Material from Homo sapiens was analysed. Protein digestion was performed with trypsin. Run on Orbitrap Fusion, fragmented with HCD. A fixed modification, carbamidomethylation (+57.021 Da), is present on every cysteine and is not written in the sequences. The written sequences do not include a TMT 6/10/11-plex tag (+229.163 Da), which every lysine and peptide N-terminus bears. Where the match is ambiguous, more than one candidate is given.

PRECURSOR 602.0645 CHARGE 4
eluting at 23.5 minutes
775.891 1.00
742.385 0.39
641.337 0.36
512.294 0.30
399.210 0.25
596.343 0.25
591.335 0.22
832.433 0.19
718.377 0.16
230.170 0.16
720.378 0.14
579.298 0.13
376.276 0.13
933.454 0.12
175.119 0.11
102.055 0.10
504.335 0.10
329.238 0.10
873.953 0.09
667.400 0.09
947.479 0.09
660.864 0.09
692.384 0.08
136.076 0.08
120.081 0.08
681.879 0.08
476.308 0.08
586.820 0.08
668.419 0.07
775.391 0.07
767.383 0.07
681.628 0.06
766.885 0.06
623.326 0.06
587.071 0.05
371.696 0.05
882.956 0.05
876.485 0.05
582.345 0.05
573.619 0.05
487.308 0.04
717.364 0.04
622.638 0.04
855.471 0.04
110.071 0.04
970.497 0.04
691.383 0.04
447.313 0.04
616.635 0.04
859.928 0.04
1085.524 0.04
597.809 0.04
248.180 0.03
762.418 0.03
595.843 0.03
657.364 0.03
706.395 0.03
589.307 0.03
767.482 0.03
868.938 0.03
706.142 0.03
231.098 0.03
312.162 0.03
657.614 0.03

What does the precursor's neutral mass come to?
With 1.00728 as the proton mass, (m/z − 1.00728) × 4 = 2404.229 Da.

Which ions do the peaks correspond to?
- imm. E, 102.06
- imm. H, 110.07
- imm. F, 120.08
- y1, 175.12
- intact tag, 230.17
- int TE, 231.10
- b1, 329.24
- y6^2, 371.70
- y3, 399.21
- b2, 476.31
- int KE, 487.31
- y4, 512.29
- b3, 591.34
- b6^2, 596.34
- precursor-17^4, 597.81
- y5-18, 623.33
- y5, 641.34
- b7^2, 660.86
- a4, 692.38
- int KEDD, 717.36
- b8^2, 718.38
- b4, 720.38
- y6, 742.39
- b9-18^2, 766.89
- b9-17^2, 767.38
- b9^2, 775.89
- b10^2, 832.43
- y7, 855.47
- b11-18^2, 873.95
- b11^2, 882.96
- b12^2, 947.48
- y8, 970.50
- y9, 1085.52

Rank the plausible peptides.
VFDENKEDDLTELSHR, probability 0.99

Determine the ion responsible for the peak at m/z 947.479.
That peak, m/z 947.479, is b12^2: the first 12 residues (VFDENKEDDLTE), charge 2+.